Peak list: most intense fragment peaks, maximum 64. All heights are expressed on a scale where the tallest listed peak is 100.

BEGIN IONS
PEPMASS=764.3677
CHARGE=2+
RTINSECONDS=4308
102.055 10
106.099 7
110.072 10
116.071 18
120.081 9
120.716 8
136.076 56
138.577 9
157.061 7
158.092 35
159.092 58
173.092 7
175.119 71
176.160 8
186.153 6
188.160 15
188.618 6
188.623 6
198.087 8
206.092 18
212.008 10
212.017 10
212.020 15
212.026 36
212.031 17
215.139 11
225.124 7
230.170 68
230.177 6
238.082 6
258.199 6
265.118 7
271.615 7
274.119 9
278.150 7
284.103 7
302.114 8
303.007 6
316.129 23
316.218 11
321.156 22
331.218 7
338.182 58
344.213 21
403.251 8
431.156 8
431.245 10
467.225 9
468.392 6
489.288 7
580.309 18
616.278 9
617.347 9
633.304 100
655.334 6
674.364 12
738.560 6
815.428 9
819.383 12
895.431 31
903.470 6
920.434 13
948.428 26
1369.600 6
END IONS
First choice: (tmt)-NSSDWEIEYR
Probability: 99%
Other possibilities: -
Modified residues: a TMT 6/10/11-plex tag on the N-terminus
Calculated monoisotopic mass: 1526.7204 Da
Mass error: +0.3 ppm
Explained intensity: 65%
Bonds covered: 8 of 9
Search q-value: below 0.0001
Precursor neutral mass: 1526.721 Da
Fragment annotation: 102.055 [immonium E]; 136.076 [immonium Y]; 158.092 [y1-NH3]; 159.092 [immonium W]; 175.119 [y1]; 230.170 [cleaved tag]; 274.119 [internal DW-CO]; 302.114 [internal DW]; 316.129 [internal WE]; 316.218 [a1]; 321.156 [y2-NH3]; 338.182 [y2]; 344.213 [b1]; 403.251 [a2]; 431.156 [internal DWE]; 431.245 [b2]; 467.225 [y3]; 580.309 [y4]; 616.278 [b4-NH3]; 633.304 [b4]; 819.383 [b5]; 895.431 [y6]; 920.434 [a6]; 948.428 [b6]

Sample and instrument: Sample origin: Drosophila melanogaster. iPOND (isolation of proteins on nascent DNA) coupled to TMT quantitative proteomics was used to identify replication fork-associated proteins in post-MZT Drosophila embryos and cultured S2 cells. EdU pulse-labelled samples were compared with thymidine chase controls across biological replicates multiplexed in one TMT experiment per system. The digesting enzyme was trypsin. Fragmentation method: HCD.